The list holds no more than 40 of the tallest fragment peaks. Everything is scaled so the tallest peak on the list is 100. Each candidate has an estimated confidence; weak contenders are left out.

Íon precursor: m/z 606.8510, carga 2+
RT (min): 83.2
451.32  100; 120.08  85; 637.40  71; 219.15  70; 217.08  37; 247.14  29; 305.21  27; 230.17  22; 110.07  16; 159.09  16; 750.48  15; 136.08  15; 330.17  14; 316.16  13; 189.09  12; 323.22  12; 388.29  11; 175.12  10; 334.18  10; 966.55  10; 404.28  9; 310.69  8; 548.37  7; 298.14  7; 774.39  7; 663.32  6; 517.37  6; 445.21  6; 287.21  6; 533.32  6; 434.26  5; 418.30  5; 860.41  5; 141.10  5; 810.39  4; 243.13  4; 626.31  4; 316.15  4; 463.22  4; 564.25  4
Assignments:
451.32  y1 +K[TMTpro]
637.40  y2 +W
750.48  y3 +L
966.55  y5 +SE
247.14  b2 +FV
334.18  b3 +S
463.22  b4 +E
316.16  b3-H2O
445.21  b4-H2O
219.15  a2
189.09  int(SE-CO)
217.08  int(SE)
243.13  int(EL)
298.14  int(VSE-H2O)
316.15  int(VSE)
330.17  int(SEL)
120.08  imm. F
159.09  imm. W
305.21  whole tag
Interpretation: FVSELWK[TMTpro] 99%
Mods: a TMTpro tag on K7; Matched intensity: 76%; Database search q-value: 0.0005; Protein's organism: Mus musculus

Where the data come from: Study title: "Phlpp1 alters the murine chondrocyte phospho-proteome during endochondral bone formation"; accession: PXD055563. The material is from Mus musculus. Digest: trypsin. Analysis was carried out on Orbitrap Fusion Lumos.